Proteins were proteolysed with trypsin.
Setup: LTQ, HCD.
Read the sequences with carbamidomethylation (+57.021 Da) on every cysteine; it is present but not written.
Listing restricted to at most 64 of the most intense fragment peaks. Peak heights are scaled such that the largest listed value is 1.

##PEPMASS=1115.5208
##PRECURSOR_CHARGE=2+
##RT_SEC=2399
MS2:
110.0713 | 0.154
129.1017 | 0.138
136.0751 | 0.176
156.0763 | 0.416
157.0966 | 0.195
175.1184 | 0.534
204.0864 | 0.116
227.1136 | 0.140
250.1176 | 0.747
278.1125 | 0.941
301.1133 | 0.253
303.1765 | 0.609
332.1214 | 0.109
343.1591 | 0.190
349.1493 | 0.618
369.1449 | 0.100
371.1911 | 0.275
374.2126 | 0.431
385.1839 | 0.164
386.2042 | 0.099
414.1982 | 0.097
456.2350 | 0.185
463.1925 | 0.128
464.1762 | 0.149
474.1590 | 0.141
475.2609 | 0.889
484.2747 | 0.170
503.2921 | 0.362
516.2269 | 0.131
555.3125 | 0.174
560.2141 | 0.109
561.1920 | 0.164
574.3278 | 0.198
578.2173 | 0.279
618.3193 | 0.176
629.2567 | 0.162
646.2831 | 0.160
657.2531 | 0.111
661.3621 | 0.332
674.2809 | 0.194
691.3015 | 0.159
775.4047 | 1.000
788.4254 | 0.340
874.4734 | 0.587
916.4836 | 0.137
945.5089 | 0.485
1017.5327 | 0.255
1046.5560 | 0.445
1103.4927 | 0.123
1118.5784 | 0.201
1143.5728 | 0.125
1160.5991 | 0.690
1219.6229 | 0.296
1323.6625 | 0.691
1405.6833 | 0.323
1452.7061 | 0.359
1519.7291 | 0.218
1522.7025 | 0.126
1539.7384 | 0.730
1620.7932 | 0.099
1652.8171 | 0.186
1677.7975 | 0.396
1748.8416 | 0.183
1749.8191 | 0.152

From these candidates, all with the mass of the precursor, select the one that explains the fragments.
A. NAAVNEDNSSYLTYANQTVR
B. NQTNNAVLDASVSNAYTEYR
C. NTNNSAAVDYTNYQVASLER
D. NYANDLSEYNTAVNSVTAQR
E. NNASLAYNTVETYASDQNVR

Candidate D. b and y ions that find a matching peak: 2 for A, 1 for B, 1 for C, 20 for D and 1 for E.

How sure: 99%
Peak identities: 136.0751 imm Y, 175.1184 y1, 250.1176 a2, 278.1125 b2, 301.1133 AND internal, 303.1765 y2, 332.1214 b3-NH3, 343.1591 NDL internal, 349.1493 b3, 374.2126 y3, 386.2042 NTAV internal, 414.1982 ANDL internal, 463.1925 b4, 464.1762 YAND internal, 475.2609 y4, 560.2141 b5-H2O, 561.1920 b5-NH3, 574.3278 y5, 578.2173 b5, 661.3621 y6, 674.2809 b6-NH3, 691.3015 b6, 775.4047 y7, 874.4734 y8, 945.5089 y9, 1046.5560 y10, 1143.5728 y11-NH3, 1160.5991 y11, 1323.6625 y12, 1452.7061 y13, 1522.7025 y14-NH3, 1539.7384 y14, 1652.8171 y15